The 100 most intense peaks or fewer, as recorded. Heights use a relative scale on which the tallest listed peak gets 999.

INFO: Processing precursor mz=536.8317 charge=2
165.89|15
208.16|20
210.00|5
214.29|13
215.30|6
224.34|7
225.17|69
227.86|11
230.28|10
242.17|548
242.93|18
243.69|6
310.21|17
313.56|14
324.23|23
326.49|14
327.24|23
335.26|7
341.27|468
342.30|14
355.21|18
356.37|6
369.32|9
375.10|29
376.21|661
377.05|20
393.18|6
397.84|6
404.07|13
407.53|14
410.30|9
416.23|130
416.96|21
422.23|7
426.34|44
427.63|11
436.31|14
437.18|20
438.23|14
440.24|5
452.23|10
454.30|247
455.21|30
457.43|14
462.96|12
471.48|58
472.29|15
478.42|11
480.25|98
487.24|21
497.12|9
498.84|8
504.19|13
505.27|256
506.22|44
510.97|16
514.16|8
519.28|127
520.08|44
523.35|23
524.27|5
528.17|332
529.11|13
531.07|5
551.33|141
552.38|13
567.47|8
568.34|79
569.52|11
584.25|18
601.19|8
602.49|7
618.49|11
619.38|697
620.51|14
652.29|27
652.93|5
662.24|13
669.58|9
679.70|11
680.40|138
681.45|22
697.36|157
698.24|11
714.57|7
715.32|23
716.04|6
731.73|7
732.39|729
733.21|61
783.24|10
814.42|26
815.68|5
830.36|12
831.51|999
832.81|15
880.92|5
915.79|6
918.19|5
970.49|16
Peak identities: 376.21 is y1 +K(tmt), 505.27 is y2 +E, 619.38 is y3 +N, 732.39 is y4 +L, 831.51 is y5 +V, 416.23 is y5^2, 480.25 is y6^2 +Q, 242.17 is b2 +IQ, 341.27 is b3 +V, 454.30 is b4 +L, 568.34 is b5 +N, 697.36 is b6 +E, 487.24 is y2-18, 715.32 is y4-17, 814.42 is y5-17, 225.17 is b2-17, 324.23 is b3-17, 437.18 is b4-17, 551.33 is b5-17, 680.40 is b6-17, 426.34 is a4, 528.17 is p-18^2, 377.05 is y1+i, 455.21 is b4+i, 506.22 is y2+i, 552.38 is b5-17+i, 569.52 is b5+i, 620.51 is y3+i, 681.45 is b6-17+i, 698.24 is b6+i, 733.21 is y4+i
Candidates, best first:
  IQVLNEK(tmt) [99%]
PTMs: a TMT 6/10/11-plex tag on K7; Formula: C45[13C]4H86N11[15N]O14; Error: -0.2 ppm; Protein match: Spectrin alpha chain, erythrocytic 1 (Spta1, P08032); Species: Mus musculus; Order taken from the database: none

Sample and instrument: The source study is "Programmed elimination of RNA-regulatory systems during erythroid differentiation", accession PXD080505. The study covers Homo sapiens and Mus musculus. Experimental condition: material: sorted blood reticulocytes; method: TMT multiplexed, SPS-MS3 with FAIMS; fraction: BPRP fraction 11. enzyme=trypsin. Fragmentation by CID. MS2 resolution: low (0.5 m/z tolerance).